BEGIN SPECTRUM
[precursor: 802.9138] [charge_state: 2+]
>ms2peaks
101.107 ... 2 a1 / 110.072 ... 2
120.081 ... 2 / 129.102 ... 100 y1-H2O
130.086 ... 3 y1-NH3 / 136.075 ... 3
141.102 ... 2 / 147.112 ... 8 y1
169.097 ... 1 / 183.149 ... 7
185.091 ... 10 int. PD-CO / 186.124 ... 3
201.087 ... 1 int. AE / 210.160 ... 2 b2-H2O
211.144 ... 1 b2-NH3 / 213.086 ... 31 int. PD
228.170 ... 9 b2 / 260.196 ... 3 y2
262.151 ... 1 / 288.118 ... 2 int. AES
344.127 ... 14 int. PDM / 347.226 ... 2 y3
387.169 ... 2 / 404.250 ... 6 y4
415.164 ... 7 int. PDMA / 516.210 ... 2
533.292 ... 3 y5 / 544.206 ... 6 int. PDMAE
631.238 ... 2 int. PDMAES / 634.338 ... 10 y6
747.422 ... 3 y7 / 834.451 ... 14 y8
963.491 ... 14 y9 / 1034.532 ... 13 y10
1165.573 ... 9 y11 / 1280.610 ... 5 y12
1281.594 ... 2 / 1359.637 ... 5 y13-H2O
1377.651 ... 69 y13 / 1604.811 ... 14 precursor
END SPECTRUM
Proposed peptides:
* KVPDMAESITEGSLK (prob. 99%)
Modifications: none; Chemical formula: C68H117N17O25S; Calculated monoisotopic mass: 1603.8127 Da; Precursor error: +0.2 ppm; Bonds covered: 13 of 14; Residues whose order the peaks leave open: K1-V2

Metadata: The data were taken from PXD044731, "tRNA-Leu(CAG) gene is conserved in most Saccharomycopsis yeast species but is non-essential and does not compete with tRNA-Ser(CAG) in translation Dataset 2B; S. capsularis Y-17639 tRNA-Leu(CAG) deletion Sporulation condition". The sample was taken from Saccharomycopsis capsularis. Sample conditions: strain: NRRL Y-17639; genotype: tRNA-Leu(CAG) deletion; material: cells; treatment: sporulation condition; medium: YM agar; time: 24 days at 25 °C. Proteins were proteolysed with trypsin. MS used: Q Exactive. Multiply charged fragments may be listed at their singly charged m/z, since the data were charge-deconvoluted.